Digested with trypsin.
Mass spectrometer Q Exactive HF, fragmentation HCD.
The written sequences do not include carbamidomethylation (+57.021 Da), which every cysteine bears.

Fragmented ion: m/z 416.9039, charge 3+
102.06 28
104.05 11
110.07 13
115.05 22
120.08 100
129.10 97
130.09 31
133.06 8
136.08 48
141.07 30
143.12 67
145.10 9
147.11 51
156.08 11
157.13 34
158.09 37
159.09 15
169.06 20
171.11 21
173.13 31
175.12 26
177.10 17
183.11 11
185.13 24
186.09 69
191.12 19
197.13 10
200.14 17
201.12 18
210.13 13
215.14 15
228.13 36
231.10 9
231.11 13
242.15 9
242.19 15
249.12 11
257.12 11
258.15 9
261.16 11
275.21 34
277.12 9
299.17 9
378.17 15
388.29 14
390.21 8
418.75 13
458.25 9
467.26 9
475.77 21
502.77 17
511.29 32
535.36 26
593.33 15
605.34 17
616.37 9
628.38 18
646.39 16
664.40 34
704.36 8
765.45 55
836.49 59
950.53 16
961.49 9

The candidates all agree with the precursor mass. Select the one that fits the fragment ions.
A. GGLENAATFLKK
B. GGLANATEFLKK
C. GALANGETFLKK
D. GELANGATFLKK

Answer: B
Number of matched b and y ions: 7 for A, 14 for B, 6 for C and 4 for D.

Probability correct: 99%
Explained peaks: immonium E at 102.06, b2 at 115.05, immonium F at 120.08, y1-18 at 129.10, y1-17 at 130.09, internal GL-28 at 143.12, y1 at 147.11, internal LA-28 at 157.13, internal AN-28 at 158.09, internal GL at 171.11, internal LA at 185.13, internal AN at 186.09, a3 at 200.14, b3-18 at 210.13, b3 at 228.13, internal TE at 231.10, internal GLA at 242.15, internal LK at 242.19, internal EF-28 at 249.12, internal ANA at 257.12, internal FL at 261.16, y2 at 275.21, internal EF at 277.12, b4 at 299.17, internal TEF at 378.17, y3 at 388.29, y7^2 at 418.75, y8-17^2 at 467.26, y8^2 at 475.77, y9-17^2 at 502.77, y9^2 at 511.29, y4 at 535.36, y5-18 at 646.39, y5 at 664.40, y6 at 765.45, y7 at 836.49, y8 at 950.53